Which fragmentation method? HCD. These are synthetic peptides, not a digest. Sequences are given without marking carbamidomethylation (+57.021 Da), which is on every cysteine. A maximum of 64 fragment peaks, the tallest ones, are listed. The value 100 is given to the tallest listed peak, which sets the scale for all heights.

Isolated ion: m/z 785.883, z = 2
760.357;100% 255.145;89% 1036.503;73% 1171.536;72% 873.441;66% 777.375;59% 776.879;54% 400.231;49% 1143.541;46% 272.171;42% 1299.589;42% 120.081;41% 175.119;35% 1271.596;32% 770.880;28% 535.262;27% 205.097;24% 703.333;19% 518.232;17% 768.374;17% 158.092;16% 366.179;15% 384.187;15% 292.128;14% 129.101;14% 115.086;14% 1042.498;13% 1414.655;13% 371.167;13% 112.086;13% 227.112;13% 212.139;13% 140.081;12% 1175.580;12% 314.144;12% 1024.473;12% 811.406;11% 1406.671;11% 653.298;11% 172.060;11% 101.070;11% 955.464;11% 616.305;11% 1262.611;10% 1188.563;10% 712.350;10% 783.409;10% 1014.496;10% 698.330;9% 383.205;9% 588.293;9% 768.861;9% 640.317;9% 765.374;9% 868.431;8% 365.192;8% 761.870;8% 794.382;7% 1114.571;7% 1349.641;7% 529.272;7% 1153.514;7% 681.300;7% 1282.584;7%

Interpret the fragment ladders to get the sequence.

The neutral mass calculated from the precursor m/z 785.883 and charge 2+ is 1569.751 Da.

Reading from the C-terminal end, the y series starts at water plus a proton (19.018):
y1 175.119: +156.101 = R
y2 272.171: +97.052 = P
y3 400.231: +128.060 = Q
y4 529.272: +129.041 = E
y5 616.305: +87.033 = S
y6 703.333: +87.028 = S
y7 760.357: +57.024 = G
y8 873.441: +113.084 = L/I
y9 1036.503: +163.062 = Y
MH+ minus the last y ion: 534.26 = an unassigned stretch

b series from the N-terminal end, starting value H+ (1.007):
b2 205.097: +204.090 = possibly F + G
b3 292.128: +87.031 = S
b5 535.262: +243.134 = possibly D + K, or R + S
b6 698.330: +163.068 = Y
b7 811.406: +113.076 = L/I
b8 868.431: +57.025 = G
b9 955.464: +87.033 = S
b10 1042.498: +87.034 = S
b11 1171.536: +129.038 = E
b12 1299.589: +128.053 = Q
Last b ion to whole peptide (MH+, less water): 253.16 = possibly P + R

These singly charged ions give only part of the sequence: {204.090}S{243.134}YLGSSEQPR. L is written for L/I.

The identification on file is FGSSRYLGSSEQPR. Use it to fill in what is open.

The gap of 204.090 is FG, calculated 204.090.
The gap of 243.134 is SR, calculated 243.133.
Calculated mass 1569.754 Da; observed 1569.751 Da.

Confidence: almost certain, 99%
Fragment assignments: 175.119 is y(1), 272.171 is y(2), 400.231 is y(3), 529.272 is y(4), 616.305 is y(5), 703.333 is y(6), 760.357 is y(7), 873.441 is y(8), 1036.503 is y(9), 640.317 is y(11)^2, 712.350 is y(13)^2, 205.097 is b(2), 292.128 is b(3), 535.262 is b(5), 698.330 is b(6), 811.406 is b(7), 868.431 is b(8), 955.464 is b(9), 1042.498 is b(10), 1171.536 is b(11), 1299.589 is b(12), 158.092 is y(1)-NH3, 255.145 is y(2)-NH3, 383.205 is y(3)-NH3, 1175.580 is y(10)-NH3, 588.293 is y(10)-NH3^2, 1262.611 is y(11)-NH3, 1349.641 is y(12)-NH3, 1406.671 is y(13)-NH3, 518.232 is b(5)-NH3, 681.300 is b(6)-NH3, 794.382 is b(7)-NH3, 1024.473 is b(10)-H2O, 1153.514 is b(11)-H2O, 783.409 is a(7), 1014.496 is a(10), 1143.541 is a(11), 1271.596 is a(12), 776.879 is parent-H2O^2, 777.375 is parent-NH3^2, 101.070 is imm. Q, 112.086 is imm. R-NH3, 120.081 is imm. F